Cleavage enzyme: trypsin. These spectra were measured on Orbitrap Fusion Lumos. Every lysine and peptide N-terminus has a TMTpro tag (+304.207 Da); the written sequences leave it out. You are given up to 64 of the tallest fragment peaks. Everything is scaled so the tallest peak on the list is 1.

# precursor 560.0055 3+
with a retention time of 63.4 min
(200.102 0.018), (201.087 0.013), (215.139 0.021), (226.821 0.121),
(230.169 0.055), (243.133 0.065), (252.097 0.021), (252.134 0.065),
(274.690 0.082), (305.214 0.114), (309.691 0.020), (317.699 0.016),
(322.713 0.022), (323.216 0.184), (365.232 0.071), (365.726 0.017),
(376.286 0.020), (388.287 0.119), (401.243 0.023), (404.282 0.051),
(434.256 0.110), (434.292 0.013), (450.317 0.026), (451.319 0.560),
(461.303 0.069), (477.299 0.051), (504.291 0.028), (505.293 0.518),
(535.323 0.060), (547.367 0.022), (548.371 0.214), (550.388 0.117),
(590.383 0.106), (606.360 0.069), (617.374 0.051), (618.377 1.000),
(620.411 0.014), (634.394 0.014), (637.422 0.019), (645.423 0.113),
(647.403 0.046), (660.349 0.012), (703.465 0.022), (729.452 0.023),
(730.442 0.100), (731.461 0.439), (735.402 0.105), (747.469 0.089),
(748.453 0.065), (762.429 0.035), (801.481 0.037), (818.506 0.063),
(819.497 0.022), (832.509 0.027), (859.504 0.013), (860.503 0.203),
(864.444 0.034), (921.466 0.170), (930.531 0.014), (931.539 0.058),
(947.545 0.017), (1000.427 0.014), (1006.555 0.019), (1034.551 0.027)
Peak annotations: internal AQ (200.102); internal EA (201.087); internal LE-CO (215.139); internal LE (243.133); whole tag (305.214); y4-H2O^2+ (365.232); y4-NH3^2+ (365.726); y5-NH3^2+ (401.243); b1 (434.256); y1-NH3 (434.292); y1 (451.319); a2 (477.299); b2 (505.293); y2 (550.388); a3 (590.383); b3 (618.377); a4 (703.465); y4-H2O (729.452); y4-NH3 (730.442); b4 (731.461); y4 (747.469); y5-NH3 (801.481); y5 (818.506); a5 (832.509); b5 (860.503); b6 (931.539); y6 (947.545)
Peptide: EAILEAQS(-h2o)VK, more likely than not
Neutral mass: 1676.995 Da